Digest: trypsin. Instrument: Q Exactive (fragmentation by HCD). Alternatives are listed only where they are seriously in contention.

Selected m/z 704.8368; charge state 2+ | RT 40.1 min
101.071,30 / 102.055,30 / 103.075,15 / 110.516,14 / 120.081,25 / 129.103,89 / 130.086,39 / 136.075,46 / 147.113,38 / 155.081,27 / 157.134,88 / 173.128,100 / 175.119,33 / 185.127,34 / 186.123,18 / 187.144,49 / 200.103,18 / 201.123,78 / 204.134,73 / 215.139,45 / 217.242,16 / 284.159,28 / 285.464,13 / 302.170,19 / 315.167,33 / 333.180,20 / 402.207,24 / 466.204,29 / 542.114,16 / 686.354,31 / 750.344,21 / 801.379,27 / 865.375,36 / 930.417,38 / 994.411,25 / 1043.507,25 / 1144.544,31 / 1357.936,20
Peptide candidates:
  TVTLEDNGIGM[Oxidation]SR | probable, 90%
Elemental formula: C56H97N17O23S
Theoretical neutral mass: 1407.6664 Da
Mass error: -5.2 ppm
Explained intensity: 43%
Observed mass: 1407.659 Da
Annotation: 173.128 = a2, 201.123 = b2, 930.417 = y9-CH4SO, 865.375 = y8, 175.119 = y1, 686.354 = y7-CH4SO, 1144.544 = y11-CH4SO, 102.055 = Imm-E, 466.204 = y4, 284.159 = b3-H2O, 801.379 = y8-CH4SO, 1043.507 = y10-CH4SO, 994.411 = y9, 402.207 = y4-CH4SO, 750.344 = y7, 302.170 = b3